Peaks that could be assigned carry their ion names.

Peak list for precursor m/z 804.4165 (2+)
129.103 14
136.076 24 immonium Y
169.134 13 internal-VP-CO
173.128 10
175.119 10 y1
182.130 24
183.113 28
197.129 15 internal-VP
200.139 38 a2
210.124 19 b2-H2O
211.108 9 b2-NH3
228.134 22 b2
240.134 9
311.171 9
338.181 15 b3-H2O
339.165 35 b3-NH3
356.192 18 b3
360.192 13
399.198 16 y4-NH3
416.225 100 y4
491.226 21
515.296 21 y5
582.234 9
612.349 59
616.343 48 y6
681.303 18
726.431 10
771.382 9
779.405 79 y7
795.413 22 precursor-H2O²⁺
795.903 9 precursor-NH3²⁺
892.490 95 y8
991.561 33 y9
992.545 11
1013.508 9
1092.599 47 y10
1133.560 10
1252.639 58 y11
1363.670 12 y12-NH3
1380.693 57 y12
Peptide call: QVQC(cam)TVLYTVPSGR
Reliability: 99%
Chemical formula: C69H114N20O22S; Monoisotopic mass: 1606.8137 Da; Precursor mass error: +2.9 ppm; Share of listed intensity explained: 76%; Bond coverage: 10 of 13; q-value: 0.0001; Measured neutral mass: 1606.818 Da

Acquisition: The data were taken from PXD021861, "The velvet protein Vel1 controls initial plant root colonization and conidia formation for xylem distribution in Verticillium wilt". Sample source (organism): Verticillium dahliae JR2. Recorded for this sample: strain: JR2; material: mycelium; medium: potato dextrose medium; time: 72 h growth; extract: GFP-Trap affinity pull-down. Protease for the digest: trypsin. What were the spectra measured on? Q Exactive HF. Where isotope peaks gave a fragment's charge, it was converted to its singly charged m/z.